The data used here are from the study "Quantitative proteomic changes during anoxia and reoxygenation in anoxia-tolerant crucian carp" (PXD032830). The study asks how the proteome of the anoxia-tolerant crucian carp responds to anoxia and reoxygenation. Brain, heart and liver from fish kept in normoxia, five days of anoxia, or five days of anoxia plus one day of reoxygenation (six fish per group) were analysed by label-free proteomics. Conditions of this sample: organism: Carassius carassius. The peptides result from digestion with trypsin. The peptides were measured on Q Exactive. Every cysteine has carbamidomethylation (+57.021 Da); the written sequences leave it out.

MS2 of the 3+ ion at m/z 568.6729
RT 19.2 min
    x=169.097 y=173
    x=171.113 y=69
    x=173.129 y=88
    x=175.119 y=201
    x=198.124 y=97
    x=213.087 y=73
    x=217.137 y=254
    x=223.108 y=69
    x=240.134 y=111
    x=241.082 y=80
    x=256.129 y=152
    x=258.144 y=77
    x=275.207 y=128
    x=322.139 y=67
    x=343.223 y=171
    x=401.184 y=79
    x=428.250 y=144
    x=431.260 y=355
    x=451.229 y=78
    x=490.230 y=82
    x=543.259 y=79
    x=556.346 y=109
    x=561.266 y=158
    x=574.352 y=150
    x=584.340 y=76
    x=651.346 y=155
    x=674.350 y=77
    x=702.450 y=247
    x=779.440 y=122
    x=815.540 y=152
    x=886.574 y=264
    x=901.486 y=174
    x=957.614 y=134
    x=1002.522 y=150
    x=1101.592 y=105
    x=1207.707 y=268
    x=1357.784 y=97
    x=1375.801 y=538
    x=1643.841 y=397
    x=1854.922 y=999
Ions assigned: 275.207 is y2 | 574.352 is y5 | 702.450 is y6 | 815.540 is y7 | 886.574 is y8 | 957.614 is y9 | 1207.707 is y11 | 1375.801 is y13 | 584.340 is b6 | 779.440 is b15^2+ | 556.346 is y5-18 | 1357.784 is y13-18 | 173.129 is a2 | 256.129 is int. PAS | 322.139 is int. ASY | 428.250 is int. KEAV | 490.230 is int. PASYA | 561.266 is int. PASYAA
Shortlist:
1. LSKPASYAAIKEAVKK: 0.99
Modifications: none
Chemical formula: C78H134N20O22
Precursor error: -0.8 ppm
Matched intensity: 43%
Bonds covered: 10 of 15
Residues whose order the peaks leave open: L1-K3, P4-A5, E12-V14